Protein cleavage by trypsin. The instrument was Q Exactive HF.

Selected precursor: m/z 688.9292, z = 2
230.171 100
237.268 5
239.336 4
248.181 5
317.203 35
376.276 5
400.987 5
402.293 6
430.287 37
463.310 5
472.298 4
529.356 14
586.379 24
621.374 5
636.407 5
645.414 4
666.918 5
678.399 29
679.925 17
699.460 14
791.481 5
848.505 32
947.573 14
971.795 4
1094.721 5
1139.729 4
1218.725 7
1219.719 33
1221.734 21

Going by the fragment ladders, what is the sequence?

The precursor's neutral mass is 1375.844 Da, given m/z 688.9292 and charge 2+.

Start at 19.018 (water plus a proton) and follow the y series from the C-terminus:
y2 463.310: +444.292 = tentatively K(+229.16) + S, order unknown
y4 621.374: +158.064 = tentatively A + S, or G + T, order unknown
y5 678.399: +57.025 = G
y6 791.481: +113.082 = L/I
y7 848.505: +57.024 = G
y8 947.573: +99.068 = V
From: last y ion; to: whole peptide (MH+); difference: 429.28 = tentatively L/I + S, or T + V, after taking off the terminal +229.16, order unknown

b ladder, starting at 1.007 for a proton, read from the N-terminus:
b1 317.203: +316.196 = S with the terminal +229.16
b2 430.287: +113.084 = L/I
b3 529.356: +99.069 = V
b4 586.379: +57.023 = G
b5 699.460: +113.081 = L/I

So far the sequence reads [TMT6plex]-SLVGLG[158.064][444.292], with masses in place of the unread parts. Any L could be I.

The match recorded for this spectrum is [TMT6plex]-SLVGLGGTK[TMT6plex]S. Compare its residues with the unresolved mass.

- GT: calculated 158.069, observed 158.064
- K[TMT6plex]S: calculated 444.290, observed 444.292
The whole peptide comes to 1375.844 Da, against 1375.844 measured.

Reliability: near certain, 99%
What each peak is: {"y2": 463.31, "y4": 621.37, "y5": 678.40, "y6": 791.48, "y7": 848.51, "y8": 947.57, "b1": 317.20, "b2": 430.29, "b3": 529.36, "b4": 586.38, "b5": 699.46, "b9^2": 636.41, "a2": 402.29, "prec-18^2": 679.93, "whole tag": 230.17}